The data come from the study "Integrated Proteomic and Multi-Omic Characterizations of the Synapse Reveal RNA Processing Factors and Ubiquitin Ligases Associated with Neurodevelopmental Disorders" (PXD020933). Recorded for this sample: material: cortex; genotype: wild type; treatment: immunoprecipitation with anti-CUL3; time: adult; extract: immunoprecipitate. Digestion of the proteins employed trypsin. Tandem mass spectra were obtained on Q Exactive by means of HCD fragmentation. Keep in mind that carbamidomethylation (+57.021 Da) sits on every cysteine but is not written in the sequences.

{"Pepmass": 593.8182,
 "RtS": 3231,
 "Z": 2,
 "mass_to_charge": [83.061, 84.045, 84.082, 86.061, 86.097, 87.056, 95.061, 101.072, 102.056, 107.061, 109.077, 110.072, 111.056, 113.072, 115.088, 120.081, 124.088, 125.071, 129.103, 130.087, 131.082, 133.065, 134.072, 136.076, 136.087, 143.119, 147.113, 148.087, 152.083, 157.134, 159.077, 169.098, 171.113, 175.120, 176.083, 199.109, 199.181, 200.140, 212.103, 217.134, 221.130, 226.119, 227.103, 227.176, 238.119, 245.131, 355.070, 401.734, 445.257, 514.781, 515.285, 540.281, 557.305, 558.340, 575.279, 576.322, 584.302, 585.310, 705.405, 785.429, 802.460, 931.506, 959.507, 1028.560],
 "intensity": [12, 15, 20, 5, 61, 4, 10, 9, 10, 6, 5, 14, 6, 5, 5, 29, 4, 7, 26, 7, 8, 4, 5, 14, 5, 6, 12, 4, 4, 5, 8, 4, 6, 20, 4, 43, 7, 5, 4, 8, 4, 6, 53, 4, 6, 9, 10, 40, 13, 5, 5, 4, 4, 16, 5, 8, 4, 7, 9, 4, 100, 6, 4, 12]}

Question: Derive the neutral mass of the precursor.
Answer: First m/z − 1.00728, then × 2: 1185.622 Da.

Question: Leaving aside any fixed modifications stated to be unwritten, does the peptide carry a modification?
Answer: No reportable modification.

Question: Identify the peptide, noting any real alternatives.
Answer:
1) GTPEPFLAQAR	very high, 99%

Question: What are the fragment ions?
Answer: y1 at 175.120, y4 at 445.257, y5 at 558.340, y6 at 705.405, y7 at 802.460, y7 2+ at 401.734, y8 at 931.506, y9 at 1028.560, y9 2+ at 514.781, b2 at 159.077, y7-NH3 at 785.429, b3-H2O at 238.119, a2 at 131.082, precursor-NH3 2+ at 585.310, int(TP-CO) at 171.113, int(TP) at 199.109, int(PF-CO) at 217.134, int(PE) at 227.103, int(PF) at 245.131, Imm-E-H2O at 84.045, Imm-L/I at 86.097, Imm-Q at 101.072, Imm-E at 102.056, Imm-F at 120.081, y9 2+ isotope at 515.285

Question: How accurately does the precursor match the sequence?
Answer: Referenced to the computed m/z of 593.8144, the error is +6.4 ppm.

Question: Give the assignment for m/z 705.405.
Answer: The peak at m/z 705.405 belongs to y6, i.e. the last 6 residues (FLAQAR), charge 1+.

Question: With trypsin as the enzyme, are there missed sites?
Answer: Count: 0.

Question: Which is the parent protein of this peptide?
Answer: Rho GTPase-activating protein 39 (Arhgap39, P59281, Mus musculus), residues 541 to 551.